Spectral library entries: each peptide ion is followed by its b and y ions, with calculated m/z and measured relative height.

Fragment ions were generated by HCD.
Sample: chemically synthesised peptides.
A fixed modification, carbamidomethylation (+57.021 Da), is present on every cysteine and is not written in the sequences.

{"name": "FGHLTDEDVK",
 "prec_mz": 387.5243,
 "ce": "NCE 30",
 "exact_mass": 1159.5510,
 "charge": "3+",
 "mz": [147.11, 246.18, 336.16, 342.16, 361.21, 400.68, 455.24, 458.20, 478.74, 490.25, 507.25, 556.29, 605.28, 671.31, 706.33, 800.36, 819.41, 915.38],
 "rel_int": [725, 999, 100, 501, 162, 65, 100, 56, 57, 220, 571, 47, 223, 126, 259, 54, 278, 43],
 "ann": ["y1", "y2", "b6^2", "b3", "y3", "b7^2", "b4", "b8^2", "y8^2", "y4", "y9^2", "b5", "y5", "b6", "y6", "b7", "y7", "b8"]}

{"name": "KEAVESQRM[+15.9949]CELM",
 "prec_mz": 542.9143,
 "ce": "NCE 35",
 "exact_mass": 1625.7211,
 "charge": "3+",
 "mz": [150.06, 258.14, 263.14, 329.18, 392.18, 428.25, 464.75, 538.26, 557.29, 618.28, 644.33, 682.80, 739.34],
 "rel_int": [999, 104, 169, 101, 15, 202, 95, 238, 144, 281, 28, 640, 103],
 "ann": ["y1", "b2", "y2", "b3", "y3", "b4", "b8^2", "b9^2", "b5", "b10^2", "b6", "b11^2", "b12^2"]}

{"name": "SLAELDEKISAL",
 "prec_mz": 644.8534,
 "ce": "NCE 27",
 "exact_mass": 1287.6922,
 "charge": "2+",
 "mz": [132.10, 201.12, 203.14, 272.16, 290.17, 401.20, 403.26, 444.76, 514.29, 531.35, 543.79, 544.80, 579.31, 601.34, 629.31, 660.39, 775.42, 886.45, 888.50, 999.54, 1017.55, 1086.57, 1088.58, 1157.60],
 "rel_int": [243, 999, 244, 507, 94, 377, 41, 43, 111, 140, 52, 41, 28, 18, 42, 235, 765, 304, 744, 316, 463, 210, 749, 127],
 "ann": ["y1", "b2", "y2", "b3", "y3", "b4", "y4", "y8^2", "b5", "y5", "b10^2", "y10^2", "b11^2", "y11^2", "b6", "y6", "y7", "b8", "y8", "b9", "y9", "b10", "y10", "b11"]}

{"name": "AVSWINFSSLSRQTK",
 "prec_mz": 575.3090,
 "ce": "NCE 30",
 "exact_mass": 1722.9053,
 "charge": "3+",
 "mz": [147.11, 171.11, 258.14, 453.75, 527.29, 557.31, 584.31, 619.35, 640.85, 733.89, 738.88, 777.41, 819.47, 906.50, 1053.57, 1167.61, 1280.70],
 "rel_int": [133, 296, 25, 25, 20, 33, 327, 61, 438, 220, 32, 999, 37, 153, 91, 147, 28],
 "ann": ["y1", "b2", "b3", "y8^2", "y9^2", "b5", "y10^2", "y5", "y11^2", "y12^2", "b13^2", "y13^2", "y7", "y8", "y9", "y10", "y11"]}

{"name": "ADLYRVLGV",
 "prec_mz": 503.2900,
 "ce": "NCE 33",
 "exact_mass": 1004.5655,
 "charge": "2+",
 "mz": [118.09, 175.11, 187.07, 288.19, 300.16, 310.16, 359.70, 387.26, 410.26, 543.36, 619.32, 706.42, 718.39, 819.51, 831.47, 888.49, 934.54],
 "rel_int": [225, 431, 239, 51, 53, 30, 13, 16, 22, 347, 318, 999, 321, 710, 312, 198, 268],
 "ann": ["y1", "y2", "b2", "y3", "b3", "b5^2", "b6^2", "y4", "y7^2", "y5", "b5", "y6", "b6", "y7", "b7", "b8", "y8"]}

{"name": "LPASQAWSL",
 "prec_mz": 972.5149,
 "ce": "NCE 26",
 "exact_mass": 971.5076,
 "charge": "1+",
 "mz": [211.14, 219.13, 282.18, 369.21, 405.21, 476.25, 497.27, 568.31, 604.31, 691.34, 754.39, 762.38, 841.42, 859.43],
 "rel_int": [48, 10, 59, 62, 56, 21, 419, 999, 79, 86, 798, 21, 384, 290],
 "ann": ["b2", "y2", "b3", "b4", "y3", "y4", "b5", "b6", "y5", "y6", "b7", "y7", "b8", "y8"]}

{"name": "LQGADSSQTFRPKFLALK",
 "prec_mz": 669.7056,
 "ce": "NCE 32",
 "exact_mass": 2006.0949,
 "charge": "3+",
 "mz": [147.11, 242.15, 260.20, 299.17, 331.23, 370.21, 444.32, 560.36, 591.39, 610.88, 674.91, 718.42, 761.94, 782.40, 816.53, 819.45, 854.97, 874.46, 883.48, 931.00, 947.51, 972.64, 1119.70, 1220.75],
 "rel_int": [118, 310, 104, 67, 89, 9, 39, 6, 23, 24, 46, 63, 217, 10, 35, 156, 84, 64, 999, 8, 63, 11, 14, 21],
 "ann": ["y1", "b2", "y2", "b3", "y3", "b4", "y4", "y9^2", "y5", "y10^2", "y11^2", "y12^2", "y13^2", "b14^2", "y7", "y14^2", "y15^2", "b16^2", "y16^2", "b17^2", "y17^2", "y8", "y9", "y10"]}

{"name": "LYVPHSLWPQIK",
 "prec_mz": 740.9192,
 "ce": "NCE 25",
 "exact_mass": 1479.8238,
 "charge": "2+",
 "mz": [147.11, 260.20, 277.15, 376.22, 388.26, 473.28, 485.31, 504.78, 547.30, 553.31, 602.85, 610.33, 611.32, 667.87, 671.39, 684.38, 697.37, 784.47, 810.45, 871.50, 996.53, 1008.56, 1093.58, 1105.62, 1204.68, 1221.64, 1334.73, 1367.75],
 "rel_int": [36, 34, 457, 106, 6, 8, 178, 120, 3, 999, 227, 26, 16, 5, 64, 32, 16, 36, 25, 111, 83, 46, 4, 451, 32, 25, 16, 4],
 "ann": ["y1", "y2", "b2", "b3", "y3", "b4", "y4", "y8^2", "b9^2", "y9^2", "y10^2", "b5", "b10^2", "b11^2", "y5", "y11^2", "b6", "y6", "b7", "y7", "b8", "y8", "b9", "y9", "y10", "b10", "b11", "y11"]}